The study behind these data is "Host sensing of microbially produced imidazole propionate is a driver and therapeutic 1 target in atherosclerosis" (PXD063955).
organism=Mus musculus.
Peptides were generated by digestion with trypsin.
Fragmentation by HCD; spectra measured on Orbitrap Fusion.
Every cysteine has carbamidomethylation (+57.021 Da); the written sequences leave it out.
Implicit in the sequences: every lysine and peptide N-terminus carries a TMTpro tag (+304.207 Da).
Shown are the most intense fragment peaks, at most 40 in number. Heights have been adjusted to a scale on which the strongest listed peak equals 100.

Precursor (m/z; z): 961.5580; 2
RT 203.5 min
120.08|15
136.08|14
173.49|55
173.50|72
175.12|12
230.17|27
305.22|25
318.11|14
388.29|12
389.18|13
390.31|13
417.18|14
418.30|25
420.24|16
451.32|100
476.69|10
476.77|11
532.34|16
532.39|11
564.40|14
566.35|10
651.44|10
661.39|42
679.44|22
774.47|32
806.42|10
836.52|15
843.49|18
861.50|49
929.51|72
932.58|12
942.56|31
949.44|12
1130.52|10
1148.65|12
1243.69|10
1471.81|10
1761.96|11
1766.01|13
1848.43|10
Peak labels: 451.32 y1 +K; 566.35 y2 +D; 679.44 y3 +L; 1148.65 y8; 532.34 b3 +GGL; 661.39 b4 +E; 774.47 b5 +I; 861.50 b6 +S; 1243.69 b10; 1471.81 b12 +LD; 843.49 b6-H2O; 942.56 b7-H2O; 305.22 intact tag
Best candidate: GGLEISVPADLDK [very high, 99%]
PTMs: only the fixed ones
Molecular formula: C73[13C]14H146N16[15N]4O27
Calculated monoisotopic mass: 1921.1017 Da
Precursor error: -0.2 ppm
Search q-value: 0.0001
Species: Mus musculus
Observed mass: 1921.101 Da
Order not shown by the fragments: G1-L3, V7-D10